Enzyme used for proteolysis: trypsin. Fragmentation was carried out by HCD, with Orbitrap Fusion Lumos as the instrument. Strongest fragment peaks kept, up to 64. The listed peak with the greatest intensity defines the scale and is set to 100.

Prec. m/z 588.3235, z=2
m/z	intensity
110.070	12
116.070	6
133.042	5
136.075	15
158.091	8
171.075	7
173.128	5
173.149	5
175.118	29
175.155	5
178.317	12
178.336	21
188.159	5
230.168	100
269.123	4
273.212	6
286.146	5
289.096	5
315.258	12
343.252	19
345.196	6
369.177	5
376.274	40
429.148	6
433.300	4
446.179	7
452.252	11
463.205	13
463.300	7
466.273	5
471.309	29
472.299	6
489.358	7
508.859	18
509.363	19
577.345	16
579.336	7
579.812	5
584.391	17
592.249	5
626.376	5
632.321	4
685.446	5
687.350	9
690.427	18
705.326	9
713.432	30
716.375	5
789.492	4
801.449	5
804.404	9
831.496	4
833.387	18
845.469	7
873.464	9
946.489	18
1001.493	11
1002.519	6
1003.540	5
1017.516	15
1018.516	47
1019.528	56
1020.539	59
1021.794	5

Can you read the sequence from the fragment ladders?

The neutral mass is 1174.632 Da for the 2+ precursor at m/z 588.3235.

From a start of water plus a proton (19.018), the y ions read from the C-terminal end:
y1 175.118: +156.100 = R
y3 463.205: +288.087 = a gap, perhaps C(+57.02) + Q
y4 592.249: +129.044 = E
y5 705.326: +113.077 = L/I
y6 833.387: +128.061 = Q
The whole peptide (MH+) lies 342.25 above the last y ion, matching L/I with the terminal +229.16

b fragments, read from the N-terminus, starting with one proton (1.007):
b1 343.252: +342.245 = L/I with the terminal +229.16
b2 471.309: +128.057 = Q
b3 584.391: +113.082 = L/I
b4 713.432: +129.041 = E
b5 873.464: +160.032 = C(+57.02)
Going from the last b ion to the whole peptide (MH+ minus water): 284.17 = a gap, perhaps Q + R

The complement of y 175.118 lies 128.06 from b 873.464: Q

(+229.16)-LQLEC(+57.02)QR, calculated mass 1174.633 Da, is the peptide that was matched. The mass differences alone cannot distinguish L from I.

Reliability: secure
Peak annotations: y1 at 175.118, y3 at 463.205, y4 at 592.249, y5 at 705.326, y6 at 833.387, b1 at 343.252, b2 at 471.309, b3 at 584.391, b4 at 713.432, b5 at 873.464, y1-NH3 at 158.091, y2-NH3 at 286.146, y3-NH3 at 446.179, a1 at 315.258, a5 at 845.469, p-NH3++ at 579.812, C(cam) immonium at 133.042, cleaved tag at 230.168